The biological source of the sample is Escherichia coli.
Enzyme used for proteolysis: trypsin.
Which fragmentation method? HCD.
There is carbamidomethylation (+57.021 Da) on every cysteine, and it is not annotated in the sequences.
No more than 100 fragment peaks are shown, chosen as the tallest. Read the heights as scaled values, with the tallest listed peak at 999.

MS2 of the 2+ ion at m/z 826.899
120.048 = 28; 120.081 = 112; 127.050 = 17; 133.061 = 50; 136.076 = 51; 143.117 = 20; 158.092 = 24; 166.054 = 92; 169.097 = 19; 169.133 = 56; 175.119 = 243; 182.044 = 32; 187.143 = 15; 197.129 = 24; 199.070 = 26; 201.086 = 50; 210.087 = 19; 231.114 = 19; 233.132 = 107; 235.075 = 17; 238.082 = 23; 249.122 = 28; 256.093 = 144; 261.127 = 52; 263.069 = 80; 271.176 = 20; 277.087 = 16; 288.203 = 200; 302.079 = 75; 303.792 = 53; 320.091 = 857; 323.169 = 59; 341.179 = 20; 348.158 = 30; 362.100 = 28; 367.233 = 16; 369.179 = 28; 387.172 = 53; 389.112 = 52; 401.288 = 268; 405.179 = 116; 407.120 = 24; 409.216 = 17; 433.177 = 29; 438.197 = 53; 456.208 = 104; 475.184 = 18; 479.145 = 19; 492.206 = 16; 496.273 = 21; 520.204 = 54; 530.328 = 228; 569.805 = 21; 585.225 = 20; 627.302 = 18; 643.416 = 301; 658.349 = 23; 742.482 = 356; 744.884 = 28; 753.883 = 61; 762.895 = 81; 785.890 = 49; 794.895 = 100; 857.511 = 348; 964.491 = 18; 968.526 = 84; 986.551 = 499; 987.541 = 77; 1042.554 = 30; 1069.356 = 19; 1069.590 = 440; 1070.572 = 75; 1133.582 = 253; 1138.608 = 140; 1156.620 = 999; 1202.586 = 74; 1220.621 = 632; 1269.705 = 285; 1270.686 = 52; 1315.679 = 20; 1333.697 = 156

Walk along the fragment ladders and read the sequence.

A precursor at m/z 826.899 with charge 2+ means a neutral mass of 1651.783 Da.

Stepping through the y ions from the C-terminus, beginning from water plus a proton (19.018):
y1 175.119: +156.101 = R
y2 288.203: +113.084 = L/I
y3 401.288: +113.085 = L/I
y4 530.328: +129.040 = E
y5 643.416: +113.088 = L/I
y6 742.482: +99.066 = V
y7 857.511: +115.029 = D
y8 986.551: +129.040 = E
y9 1133.582: +147.031 = M(+15.99)
y10 1220.621: +87.039 = S
y11 1333.697: +113.076 = L/I
The whole peptide (MH+) lies 319.09 above the last y ion, matching a gap that this step does not resolve

For the b series, read from the N-terminus and start from a proton (1.007):
b(n) 320.091: +319.084 = a gap that this step does not resolve
b(n) 433.177: +113.086 = L/I
b(n) 520.204: +87.027 = S

What the steps support is [319.084 Da]LSM[+15.9949]EDVLELLR; they leave the rest open. L is written for L/I.

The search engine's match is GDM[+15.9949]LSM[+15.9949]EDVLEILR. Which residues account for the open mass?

319.084: GDM[+15.9949], 319.084 by calculation
Whole peptide: calculated 1651.780 Da, measured 1651.783.

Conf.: 0.99
Identified fragments: y1-17 (158.092), y1 (175.119), int M[+15.9949]L-28 (233.132), int SM[+15.9949] (235.075), b3-64 (256.093), int M[+15.9949]L (261.127), int DM[+15.9949] (263.069), y2-17 (271.176), int M[+15.9949]E (277.087), y2 (288.203), b3-18 (302.079), b3 (320.091), int M[+15.9949]LS (348.158), b4-64 (369.179), y3 (401.288), a4 (405.179), b4 (433.177), b5-64 (456.208), int SM[+15.9949]ED (479.145), b5 (520.204), y4 (530.328), y5 (643.416), y11-18^2 (658.349), y6 (742.482), precursor-64^2 (794.895), y7 (857.511), y8-18 (968.526), y8 (986.551), y9-64 (1069.590), y9 (1133.582), y10-64 (1156.620), y10-18 (1202.586), y10 (1220.621), y11-64 (1269.705), y11-18 (1315.679), y11 (1333.697)